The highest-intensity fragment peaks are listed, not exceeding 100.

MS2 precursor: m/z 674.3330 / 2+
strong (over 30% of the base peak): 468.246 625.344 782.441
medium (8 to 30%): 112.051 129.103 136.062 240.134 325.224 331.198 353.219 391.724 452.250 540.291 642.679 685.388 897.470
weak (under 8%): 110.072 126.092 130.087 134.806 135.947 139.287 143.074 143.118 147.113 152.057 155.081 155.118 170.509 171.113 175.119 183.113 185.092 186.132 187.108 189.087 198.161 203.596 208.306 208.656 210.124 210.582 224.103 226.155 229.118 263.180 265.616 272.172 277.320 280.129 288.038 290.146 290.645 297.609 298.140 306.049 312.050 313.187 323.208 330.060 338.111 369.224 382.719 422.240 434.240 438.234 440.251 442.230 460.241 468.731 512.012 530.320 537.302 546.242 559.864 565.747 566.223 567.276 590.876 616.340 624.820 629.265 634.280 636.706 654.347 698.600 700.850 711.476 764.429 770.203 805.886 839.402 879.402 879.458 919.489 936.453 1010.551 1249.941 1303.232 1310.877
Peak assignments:
147.113: y1 +K
331.198: y3 +PS
460.241: y4 +E
685.388: y6 +PK
782.441: y7 +P
391.724: y7(2+)
897.470: y8 +D
1010.551: y9 +L
171.113: b2 +GL
338.111: b3 +S[+79.9663]
566.223: b5 +LD
129.103: y1-H2O
130.087: y1-NH3
313.187: y3-H2O
442.230: y4-H2O
764.429: y7-H2O
382.719: y7-H2O(2+)
879.458: y8-H2O
540.291: y10-H3PO4(2+)
240.134: b3-H3PO4
353.219: b4-H3PO4
468.246: b5-H3PO4
919.489: b9-H3PO4
143.118: a2
625.344: parent-H3PO4(2+)
185.092: PS internal
198.161: PK-CO internal
226.155: PK internal
229.118: LD internal
323.208: PPK internal
438.234: DPPK internal
452.250: PPKE internal
Sequence: GLS[+79.9663]LDPPKEPSK (99%)
Modifications: phosphorylation on S3
Formula: C56H95N14O22P
Calculated monoisotopic mass: 1346.6483 Da
Order not shown by the fragments: G1-L2, P7-K8, P10-S11

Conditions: Source species: Mus musculus. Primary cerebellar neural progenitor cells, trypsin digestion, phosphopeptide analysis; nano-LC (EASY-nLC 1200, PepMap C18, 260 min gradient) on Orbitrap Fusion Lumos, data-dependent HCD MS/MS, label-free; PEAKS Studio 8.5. The sample: material: cerebellar neural progenitor cells (primary culture); extract: phosphopeptides. Digestion of the proteins employed trypsin.